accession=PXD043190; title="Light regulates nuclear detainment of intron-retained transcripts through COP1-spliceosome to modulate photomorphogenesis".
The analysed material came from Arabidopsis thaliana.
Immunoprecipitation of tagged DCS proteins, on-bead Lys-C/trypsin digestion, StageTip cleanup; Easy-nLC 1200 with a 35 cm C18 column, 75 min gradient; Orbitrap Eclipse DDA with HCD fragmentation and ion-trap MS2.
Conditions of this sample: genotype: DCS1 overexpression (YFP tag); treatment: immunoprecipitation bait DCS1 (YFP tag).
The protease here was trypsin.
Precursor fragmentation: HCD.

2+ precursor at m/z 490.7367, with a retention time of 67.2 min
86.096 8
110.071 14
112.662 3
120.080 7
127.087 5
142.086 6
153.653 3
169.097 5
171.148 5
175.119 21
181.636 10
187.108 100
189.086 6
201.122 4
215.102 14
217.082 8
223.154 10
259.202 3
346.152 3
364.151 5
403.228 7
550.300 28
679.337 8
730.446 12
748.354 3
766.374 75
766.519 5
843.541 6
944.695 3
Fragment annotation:
86.096,imm L/I
120.080,imm F
175.119,y1
187.108,a2
189.086,int. SE-CO
215.102,b2
217.082,int. SE
364.151,int. SEF
403.228,y3
550.300,y4
679.337,y5
748.354,y6-H2O
766.374,y6
ID: DVSEFLDR, 98%
Chemical formula: C42H65N11O16; Calculated monoisotopic mass: 979.4611 Da; Precursor mass error: -2.3 ppm; Cleavages seen: 5 of 7